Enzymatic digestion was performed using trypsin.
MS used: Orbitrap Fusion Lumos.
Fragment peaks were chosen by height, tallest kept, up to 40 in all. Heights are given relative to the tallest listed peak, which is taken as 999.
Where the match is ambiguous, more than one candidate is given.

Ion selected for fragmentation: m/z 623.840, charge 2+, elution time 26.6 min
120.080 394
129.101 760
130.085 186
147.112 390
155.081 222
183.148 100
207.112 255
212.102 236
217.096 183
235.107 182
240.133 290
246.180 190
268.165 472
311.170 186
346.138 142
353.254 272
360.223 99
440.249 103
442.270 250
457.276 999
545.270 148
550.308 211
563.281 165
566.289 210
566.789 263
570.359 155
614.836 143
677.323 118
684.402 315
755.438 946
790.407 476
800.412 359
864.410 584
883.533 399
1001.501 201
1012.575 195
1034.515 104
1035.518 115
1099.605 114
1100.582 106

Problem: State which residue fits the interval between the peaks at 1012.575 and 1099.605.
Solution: Spacing 87.030 -> serine (S), residue mass 87.032.

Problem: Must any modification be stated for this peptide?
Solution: Negative.

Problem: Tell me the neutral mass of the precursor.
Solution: Computed: 1245.665 Da. Method: (m/z − 1.00728) × 2.

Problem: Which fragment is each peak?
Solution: 147.112 y1 | 246.180 y2 | 360.223 y3 | 457.276 y4 | 570.359 y5 | 684.402 y6 | 755.438 y7 | 883.533 y8 | 442.270 y8^2 | 1012.575 y9 | 1099.605 y10 | 550.308 y10^2 | 235.107 b2 | 563.281 b5 | 677.323 b6 | 790.407 b7 | 1001.501 b9 | 129.101 y1-H2O | 130.085 y1-NH3 | 440.249 y4-NH3 | 217.096 b2-H2O | 346.138 b3-H2O | 545.270 b5-H2O | 207.112 a2 | 614.836 precursor-H2O^2 | 212.102 int(PN) | 311.170 int(PNV) | 120.080 Imm-F

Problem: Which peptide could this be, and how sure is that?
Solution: FSEKANLPNVK
Est. probability: 99%